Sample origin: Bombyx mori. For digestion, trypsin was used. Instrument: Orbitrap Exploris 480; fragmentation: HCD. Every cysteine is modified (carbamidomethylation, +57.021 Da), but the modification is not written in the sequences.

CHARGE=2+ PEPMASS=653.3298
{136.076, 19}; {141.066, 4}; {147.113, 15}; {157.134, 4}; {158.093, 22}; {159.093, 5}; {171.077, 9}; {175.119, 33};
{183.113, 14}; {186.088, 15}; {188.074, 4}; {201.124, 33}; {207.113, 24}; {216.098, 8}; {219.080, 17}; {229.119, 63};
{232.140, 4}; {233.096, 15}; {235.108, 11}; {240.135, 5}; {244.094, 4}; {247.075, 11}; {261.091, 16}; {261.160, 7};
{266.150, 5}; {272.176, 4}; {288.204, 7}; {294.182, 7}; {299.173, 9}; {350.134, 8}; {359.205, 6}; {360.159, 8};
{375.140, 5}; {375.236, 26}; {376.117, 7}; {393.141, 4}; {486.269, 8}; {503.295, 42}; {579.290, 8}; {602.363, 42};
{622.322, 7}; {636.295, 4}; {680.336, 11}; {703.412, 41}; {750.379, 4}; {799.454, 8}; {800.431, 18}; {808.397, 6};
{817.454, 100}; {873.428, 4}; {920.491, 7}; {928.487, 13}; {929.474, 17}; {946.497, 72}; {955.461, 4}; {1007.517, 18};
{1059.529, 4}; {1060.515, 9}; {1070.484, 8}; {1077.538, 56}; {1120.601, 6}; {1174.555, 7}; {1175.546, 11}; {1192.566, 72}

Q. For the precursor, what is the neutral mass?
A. The expression (m/z − 1.00728) × 2 evaluates to 1304.645 Da.

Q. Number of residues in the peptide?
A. Its length is 11 residues.

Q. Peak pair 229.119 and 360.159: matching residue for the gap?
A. The distance between the peaks is 131.040, which fits the residue mass of methionine (M), 131.040.

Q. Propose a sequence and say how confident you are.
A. IDMENTVQSLR
Estimated confidence: 0.99

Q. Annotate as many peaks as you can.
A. y1-NH3 = 158.093 | y1 = 175.119 | a2 = 201.124 | internal NT = 216.098 | internal DM-CO = 219.080 | b2 = 229.119 | internal ME-CO = 233.096 | internal EN = 244.094 | internal DM = 247.075 | internal ME = 261.091 | y2 = 288.204 | b3 = 360.159 | y3 = 375.236 | internal DME = 376.117 | y4-NH3 = 486.269 | y4 = 503.295 | y5 = 602.363 | y6 = 703.412 | y7-NH3 = 800.431 | y7 = 817.454 | y8-H2O = 928.487 | y8-NH3 = 929.474 | y8 = 946.497 | y9-H2O = 1059.529 | y9-NH3 = 1060.515 | y9 = 1077.538 | y10-H2O = 1174.555 | y10-NH3 = 1175.546 | y10 = 1192.566
Looks chimeric with: SFDFQTGYPSR (2+), giving b2 = 235.108 | b3 = 350.134 | y3 = 359.205 | y5 = 579.290 | y6 = 680.336 | y7 = 808.397 | y8 = 955.461